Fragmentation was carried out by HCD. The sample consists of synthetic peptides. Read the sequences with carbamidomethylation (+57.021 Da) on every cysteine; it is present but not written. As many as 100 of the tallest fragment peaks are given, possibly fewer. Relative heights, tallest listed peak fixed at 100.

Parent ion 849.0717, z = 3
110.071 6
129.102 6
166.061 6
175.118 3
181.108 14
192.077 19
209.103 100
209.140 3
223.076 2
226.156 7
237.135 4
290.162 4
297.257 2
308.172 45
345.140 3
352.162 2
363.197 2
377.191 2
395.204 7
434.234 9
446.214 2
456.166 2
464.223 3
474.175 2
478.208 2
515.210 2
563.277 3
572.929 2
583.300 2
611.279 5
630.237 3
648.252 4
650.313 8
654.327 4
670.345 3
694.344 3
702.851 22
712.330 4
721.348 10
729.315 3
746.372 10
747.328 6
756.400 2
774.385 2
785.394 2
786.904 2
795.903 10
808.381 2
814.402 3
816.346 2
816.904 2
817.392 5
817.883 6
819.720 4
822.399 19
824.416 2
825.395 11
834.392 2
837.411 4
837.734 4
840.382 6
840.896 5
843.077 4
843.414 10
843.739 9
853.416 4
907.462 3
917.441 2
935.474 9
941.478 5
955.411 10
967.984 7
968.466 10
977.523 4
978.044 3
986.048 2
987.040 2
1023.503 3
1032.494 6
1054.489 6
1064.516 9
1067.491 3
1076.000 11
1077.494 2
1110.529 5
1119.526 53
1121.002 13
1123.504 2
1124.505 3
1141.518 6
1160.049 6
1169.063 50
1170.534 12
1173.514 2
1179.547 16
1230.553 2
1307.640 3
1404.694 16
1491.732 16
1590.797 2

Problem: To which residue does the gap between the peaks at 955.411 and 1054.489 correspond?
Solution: Observed 99.078, residue mass 99.068, matched to valine (V).

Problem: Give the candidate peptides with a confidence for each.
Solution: AHVSSETQDVSPKDELTASEASTR
Confidence in the match: 0.99

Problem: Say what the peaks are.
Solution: 209.103 (b2), 1119.526 (y21++), 1169.063 (y22++), 308.172 (b3), 702.851 (y13++), 822.399 (y8), 1404.694 (y13), 1491.732 (y14), 1179.547 (y11), 181.108 (a2), 825.395 (y23+++), 1076.000 (y20++), 721.348 (y7), 746.372 (y14++), 955.411 (b9), 843.414 (parent-H2O+++ isotope), 795.903 (y15++), 935.474 (y9), 434.234 (y4), 1064.516 (y10), 650.313 (y6), 226.156 (int. PK), 967.984 (y18++), 395.204 (b4), 1054.489 (b10), 110.071 (Imm-H), 1032.494 (y19++), 840.382 (b8), 1160.049 (y22-H2O++), 1141.518 (b11), 1110.529 (y21-H2O++), 611.279 (b6), 853.416 (y16++), 843.077 (parent-H2O+++), 237.135 (int. HV), 654.327 (y12++), 712.330 (b7), 290.162 (b3-H2O), 1307.640 (y12), 1023.503 (y19-H2O++), 563.277 (y5), 1124.505 (b11-NH3), 209.140 (int. HV-CO), 175.118 (y1), 694.344 (y13-NH3++), 464.223 (b5-H2O), 1067.491 (y20-NH3++), 345.140 (int. TQD), 917.441 (y17++), 1123.504 (b11-H2O), 1590.797 (y15), 363.197 (y3), 786.904 (y15-H2O++), 377.191 (b4-H2O), 478.208 (b9++)